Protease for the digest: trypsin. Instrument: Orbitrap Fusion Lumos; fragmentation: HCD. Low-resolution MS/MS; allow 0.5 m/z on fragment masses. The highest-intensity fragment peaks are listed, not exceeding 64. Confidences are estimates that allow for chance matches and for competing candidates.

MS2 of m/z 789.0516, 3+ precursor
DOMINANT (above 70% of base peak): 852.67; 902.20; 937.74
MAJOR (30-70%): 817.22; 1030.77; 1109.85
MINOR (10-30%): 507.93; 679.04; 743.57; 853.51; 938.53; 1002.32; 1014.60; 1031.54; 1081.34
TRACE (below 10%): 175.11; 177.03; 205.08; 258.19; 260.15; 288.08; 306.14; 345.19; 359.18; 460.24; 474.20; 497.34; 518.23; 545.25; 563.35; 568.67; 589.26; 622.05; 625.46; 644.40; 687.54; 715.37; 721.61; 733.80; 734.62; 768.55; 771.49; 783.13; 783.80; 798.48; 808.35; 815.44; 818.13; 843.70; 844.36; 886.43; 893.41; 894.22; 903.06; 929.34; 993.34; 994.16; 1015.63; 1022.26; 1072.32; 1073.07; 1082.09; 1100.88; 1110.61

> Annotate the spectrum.
175.11 = y1; 460.24 = y3; 589.26 = y4; 815.44 = y6; 886.43 = y7; 1014.60 = y8; 507.93 = y8++; 622.05 = y10++; 679.04 = y11++; 743.57 = y12++; 817.22 = y13++; 852.67 = y14++; 902.20 = y15++; 937.74 = y16++; 1002.32 = y17++; 1030.77 = y18++; 1081.34 = y19++; 1109.85 = y20++; 205.08 = b2; 306.14 = b3; 563.35 = b6; 345.19 = b4-H2O; 474.20 = b5-H2O; 644.40 = b7-H2O; 177.03 = a2; 715.37 = b8-H2O or y19-H2O+++; 1015.63 = y8 isotope

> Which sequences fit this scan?
FGTGEAVAFENIDKAPEERER [99%]

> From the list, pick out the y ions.
y1, y3, y4, y6, y7, y8, y10, y11, y12, y13, y14, y15, y16, y17, y18, y19 and y20.